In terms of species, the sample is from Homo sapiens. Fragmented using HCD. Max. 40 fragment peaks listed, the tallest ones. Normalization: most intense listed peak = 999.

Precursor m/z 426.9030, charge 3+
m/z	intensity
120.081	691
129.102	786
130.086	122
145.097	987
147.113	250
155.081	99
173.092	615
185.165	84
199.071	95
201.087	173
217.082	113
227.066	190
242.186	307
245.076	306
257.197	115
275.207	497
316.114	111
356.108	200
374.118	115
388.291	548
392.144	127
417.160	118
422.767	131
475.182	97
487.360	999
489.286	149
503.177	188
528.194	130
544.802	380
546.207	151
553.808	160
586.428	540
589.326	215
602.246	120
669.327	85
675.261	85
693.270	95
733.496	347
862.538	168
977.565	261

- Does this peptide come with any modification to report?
  Yes (deamidation on N4).

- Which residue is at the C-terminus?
  The residue is lysine (K).

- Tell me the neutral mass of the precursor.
  (m/z − 1.00728) × 3 = 1277.687 Da.

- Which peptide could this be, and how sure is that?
  TAEN(+0.98)EFVVLKK [confident]

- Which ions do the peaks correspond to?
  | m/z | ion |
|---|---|
| 147.113 | y(1) +K |
| 275.207 | y(2) +K |
| 388.291 | y(3) +L |
| 487.360 | y(4) +V |
| 586.428 | y(5) +V |
| 733.496 | y(6) +F |
| 862.538 | y(7) +E |
| 977.565 | y(8) +N(+0.98) |
| 489.286 | y(8)++ |
| 553.808 | y(9)++ +E |
| 589.326 | y(10)++ +A |
| 173.092 | b(2) +TA |
| 417.160 | b(4) +EN(+0.98) |
| 546.207 | b(5) +E |
| 693.270 | b(6) +F |
| 129.102 | y(1)-H2O |
| 130.086 | y(1)-NH3 |
| 257.197 | y(2)-H2O |
| 422.767 | y(7)-H2O++ |
| 544.802 | y(9)-H2O++ |
| 155.081 | b(2)-H2O |
| 528.194 | b(5)-H2O |
| 675.261 | b(6)-H2O |
| 145.097 | a(2) |
| 201.087 | internal AE |
| 217.082 | internal EN(+0.98)-CO |
| 227.066 | internal EN(+0.98)-H2O |
| 242.186 | internal LK |
| 245.076 | internal EN(+0.98) |
| 316.114 | internal AEN(+0.98) |
| 356.108 | internal EN(+0.98)E-H2O |
| 374.118 | internal EN(+0.98)E |
| 392.144 | internal N(+0.98)EF |
| 120.081 | F immonium |